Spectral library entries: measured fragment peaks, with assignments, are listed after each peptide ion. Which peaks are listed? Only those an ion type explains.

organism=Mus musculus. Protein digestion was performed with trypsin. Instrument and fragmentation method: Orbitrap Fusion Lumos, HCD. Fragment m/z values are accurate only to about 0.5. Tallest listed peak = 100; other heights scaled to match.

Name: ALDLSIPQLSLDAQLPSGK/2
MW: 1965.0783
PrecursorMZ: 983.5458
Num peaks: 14
185.18 11 b2+
300.20 43 b3+
385.20 9 a4+
388.22 38 y4+
413.24 13 b4+
482.27 39 b5-H2O+
483.25 9 b5-H2O+ isotope
500.28 20 b5+
585.40 9 a6+
677.54 13 y13++
700.52 13 y7+
1015.57 15 y10+
1353.78 100 y13+
1354.85 39 y13+ isotope
Match confidence: very strong